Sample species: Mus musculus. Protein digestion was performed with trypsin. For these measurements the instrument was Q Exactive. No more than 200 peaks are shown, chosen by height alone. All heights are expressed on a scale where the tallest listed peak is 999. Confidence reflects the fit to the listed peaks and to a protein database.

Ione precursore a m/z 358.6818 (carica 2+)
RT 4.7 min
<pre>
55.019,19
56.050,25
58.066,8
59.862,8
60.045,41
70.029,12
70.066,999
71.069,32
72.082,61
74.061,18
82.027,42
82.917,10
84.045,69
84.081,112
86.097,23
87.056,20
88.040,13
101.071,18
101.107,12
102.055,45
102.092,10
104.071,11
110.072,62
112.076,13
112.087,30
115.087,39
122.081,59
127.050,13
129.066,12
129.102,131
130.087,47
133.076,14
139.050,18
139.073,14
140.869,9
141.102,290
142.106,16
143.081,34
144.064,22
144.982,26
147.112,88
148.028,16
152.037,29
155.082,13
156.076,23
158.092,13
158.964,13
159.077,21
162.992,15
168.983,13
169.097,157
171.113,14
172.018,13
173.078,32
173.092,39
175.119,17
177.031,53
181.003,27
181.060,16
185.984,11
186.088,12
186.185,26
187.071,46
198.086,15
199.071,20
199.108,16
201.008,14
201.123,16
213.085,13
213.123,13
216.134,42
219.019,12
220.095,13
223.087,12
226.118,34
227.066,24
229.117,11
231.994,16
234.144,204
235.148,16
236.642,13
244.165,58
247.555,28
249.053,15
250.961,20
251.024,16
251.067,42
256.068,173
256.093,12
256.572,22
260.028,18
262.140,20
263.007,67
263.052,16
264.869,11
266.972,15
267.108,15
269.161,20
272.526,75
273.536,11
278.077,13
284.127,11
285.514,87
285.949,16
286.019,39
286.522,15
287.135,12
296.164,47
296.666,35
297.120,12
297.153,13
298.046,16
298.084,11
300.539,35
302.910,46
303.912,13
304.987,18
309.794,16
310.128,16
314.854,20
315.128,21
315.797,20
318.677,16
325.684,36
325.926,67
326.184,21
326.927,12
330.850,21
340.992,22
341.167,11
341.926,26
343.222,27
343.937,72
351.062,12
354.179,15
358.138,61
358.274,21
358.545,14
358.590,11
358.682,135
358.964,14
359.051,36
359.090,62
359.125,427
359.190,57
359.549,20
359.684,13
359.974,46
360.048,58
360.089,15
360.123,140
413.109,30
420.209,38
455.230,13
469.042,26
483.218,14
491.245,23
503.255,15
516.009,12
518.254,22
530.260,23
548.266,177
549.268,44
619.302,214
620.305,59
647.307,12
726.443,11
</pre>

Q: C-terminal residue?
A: Lysine, symbol K.

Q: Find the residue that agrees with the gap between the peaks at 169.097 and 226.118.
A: The interval measures 57.021 and matches glycine (G), residue mass 57.021.

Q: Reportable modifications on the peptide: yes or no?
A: Modifications to report: none.

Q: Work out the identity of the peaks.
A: 70.066 -> imm(P); 141.102 -> a2; 619.302 -> y7; 234.144 -> y2; 548.266 -> y6; 169.097 -> b2; 358.682 -> parent++; 129.102 -> y1-H2O; 84.081 -> imm(K-NH3); 147.112 -> y1; 84.045 -> imm(E-H2O); 620.305 -> y7 isotope; 130.087 -> y1-NH3; 187.071 -> int GE; 102.055 -> imm(E); 549.268 -> y6 isotope; 216.134 -> y2-H2O; 60.045 -> imm(S); 420.209 -> y4; 226.118 -> b3; 71.069 -> imm(P) isotope; 530.260 -> y6-H2O; 491.245 -> y5; 326.184 -> a5; 315.128 -> int GAGE; 159.077 -> int GE-CO; 269.161 -> a4; 101.071 -> int AG-CO; 235.148 -> y2 isotope; 142.106 -> a2 isotope; 354.179 -> b5; 483.218 -> b6; 297.153 -> b4; 101.107 -> imm(K); 186.088 -> int GAG; 129.066 -> int AG

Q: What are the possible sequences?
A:
1. PAGAGESK	99%

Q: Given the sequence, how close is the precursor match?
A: The calculated value is m/z 358.6823, and the resulting error is -1.4 ppm.